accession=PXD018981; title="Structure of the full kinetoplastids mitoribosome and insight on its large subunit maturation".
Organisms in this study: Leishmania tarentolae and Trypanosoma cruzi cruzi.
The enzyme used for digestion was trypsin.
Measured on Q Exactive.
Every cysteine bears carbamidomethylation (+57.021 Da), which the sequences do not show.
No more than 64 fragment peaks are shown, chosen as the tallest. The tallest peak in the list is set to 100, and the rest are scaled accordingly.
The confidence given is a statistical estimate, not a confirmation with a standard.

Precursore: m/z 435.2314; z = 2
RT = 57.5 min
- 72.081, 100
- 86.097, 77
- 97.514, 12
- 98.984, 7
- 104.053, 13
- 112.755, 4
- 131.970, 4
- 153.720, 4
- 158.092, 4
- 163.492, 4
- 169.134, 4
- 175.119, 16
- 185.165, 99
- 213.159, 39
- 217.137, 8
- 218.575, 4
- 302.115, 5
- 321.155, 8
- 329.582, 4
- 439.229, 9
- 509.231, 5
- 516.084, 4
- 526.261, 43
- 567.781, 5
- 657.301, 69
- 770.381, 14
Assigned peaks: 175.12 [y(1)], 439.23 [y(3)], 526.26 [y(4)], 657.30 [y(5)], 770.38 [y(6)], 213.16 [b(2)], 158.09 [y(1)-NH3], 321.16 [y(2)-NH3], 509.23 [y(4)-NH3], 185.17 [a(2)], 72.08 [imm V], 86.10 [imm L/I], 104.05 [imm M]
Match: VLMSTYR (very strong, 99%)
Elemental formula: C38H64N10O11S
Matched intensity: 88%
Backbone bonds with an ion: 5 of 6
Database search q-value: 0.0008
Observed mass: 868.448 Da
Residues whose order the peaks leave open: T5-Y6